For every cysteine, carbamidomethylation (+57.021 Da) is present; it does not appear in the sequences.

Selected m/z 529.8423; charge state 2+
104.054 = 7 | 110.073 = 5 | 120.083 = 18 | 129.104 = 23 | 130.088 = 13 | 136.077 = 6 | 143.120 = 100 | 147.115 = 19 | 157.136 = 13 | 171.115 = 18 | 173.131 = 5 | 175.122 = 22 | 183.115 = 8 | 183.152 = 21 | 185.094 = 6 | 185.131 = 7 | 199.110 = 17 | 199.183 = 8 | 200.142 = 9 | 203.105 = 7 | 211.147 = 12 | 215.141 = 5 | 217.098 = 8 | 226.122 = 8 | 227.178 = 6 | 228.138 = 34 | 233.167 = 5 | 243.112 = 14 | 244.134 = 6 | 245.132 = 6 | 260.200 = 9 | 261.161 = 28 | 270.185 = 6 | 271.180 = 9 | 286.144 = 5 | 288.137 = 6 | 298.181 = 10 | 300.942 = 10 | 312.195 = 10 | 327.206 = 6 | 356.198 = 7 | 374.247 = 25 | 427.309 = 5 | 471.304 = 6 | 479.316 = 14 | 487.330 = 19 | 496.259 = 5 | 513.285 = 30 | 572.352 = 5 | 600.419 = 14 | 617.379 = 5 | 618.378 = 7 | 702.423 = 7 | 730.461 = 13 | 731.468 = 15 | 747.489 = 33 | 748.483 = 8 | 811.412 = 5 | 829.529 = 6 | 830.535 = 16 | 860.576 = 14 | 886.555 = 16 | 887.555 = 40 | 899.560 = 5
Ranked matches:
1. TPIFLIINK (very high)
Modifications: none | Elemental formula: C52H87N11O12 | Calculated monoisotopic mass: 1057.6536 Da | Error: +15.6 ppm | Matched intensity: 35% | Bonds covered: 8 of 8 | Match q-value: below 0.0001 | Observed mass: 1057.670 Da | Residues whose order the peaks leave open: none
Fragment ions: 147.115 y1 | 261.161 y2 | 374.247 y3 | 487.330 y4 | 600.419 y5 | 747.489 y6 | 860.576 y7 | 479.316 y8^2 | 199.110 b2 | 312.195 b3 | 572.352 b5 | 129.104 y1-18 | 130.088 y1-17 | 244.134 y2-17 | 730.461 y6-17 | 171.115 a2 | 471.304 int(PIFL) | 120.083 imm(F)

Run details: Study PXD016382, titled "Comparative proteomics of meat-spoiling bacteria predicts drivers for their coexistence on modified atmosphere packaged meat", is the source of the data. Experimental condition: material: bacterial cells; medium: meat simulation medium; time: exponential growth phase. Digest: trypsin. Tandem mass spectra were obtained on Q Exactive HF-X by means of HCD fragmentation.